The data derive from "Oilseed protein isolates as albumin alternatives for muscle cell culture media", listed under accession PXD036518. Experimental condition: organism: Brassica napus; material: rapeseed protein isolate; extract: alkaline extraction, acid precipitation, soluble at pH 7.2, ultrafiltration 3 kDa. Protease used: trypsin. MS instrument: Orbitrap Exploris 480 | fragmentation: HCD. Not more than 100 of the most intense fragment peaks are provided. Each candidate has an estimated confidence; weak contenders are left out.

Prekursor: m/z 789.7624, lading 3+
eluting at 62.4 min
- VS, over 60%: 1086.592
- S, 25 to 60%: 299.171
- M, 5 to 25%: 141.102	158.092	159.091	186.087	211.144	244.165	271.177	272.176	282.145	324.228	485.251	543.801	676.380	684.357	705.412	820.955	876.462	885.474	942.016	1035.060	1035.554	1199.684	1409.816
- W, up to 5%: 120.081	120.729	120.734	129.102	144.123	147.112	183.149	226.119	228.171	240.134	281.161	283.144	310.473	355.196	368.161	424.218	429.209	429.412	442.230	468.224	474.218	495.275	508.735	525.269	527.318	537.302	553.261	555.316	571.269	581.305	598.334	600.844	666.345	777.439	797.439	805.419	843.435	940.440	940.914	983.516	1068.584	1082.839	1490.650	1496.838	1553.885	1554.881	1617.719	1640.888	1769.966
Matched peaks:
- y9, 1086.592
- b3, 299.171
- b2, 186.087
- y18^2 13C, 1035.554
- b4, 485.251
- y12, 1409.816
- a2, 158.092
- y17^2, 942.016
- y16^2, 885.474
- y12^2, 705.412
- Imm-W, 159.091
- PL internal, 211.144
- y9^2, 543.801
- y7, 876.462
- y18^2, 1035.060
- y2, 244.165
- PLI internal, 324.228
- y15^2, 820.955
- y10, 1199.684
- a3, 271.177
- b3-NH3, 282.145
- y5, 676.380
- b5, 598.334
- PL-CO internal, 183.149
- y3-H2O, 355.196
- y15, 1640.888
- y6, 805.419
- y13, 1496.838
- y9-H2O, 1068.584
- y14^2, 777.439
- b3-H2O, 281.161
- y1, 147.112
- b4-NH3, 468.224
- Imm-F, 120.081
- y1-H2O, 129.102
- y8^2, 495.275
- b5-NH3, 581.305
Matches: {"NALWLESGSPLIPLAEFREPK": "99%"}
Formula: C110H171N27O31 | Error: +0.8 ppm | Backbone bonds with an ion: 16 of 20 | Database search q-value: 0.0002 | Taxon: Brassica napus | Neutral mass: 2366.265 Da | Residues whose order the peaks leave open: N1-A2, P10-L11, F17-E19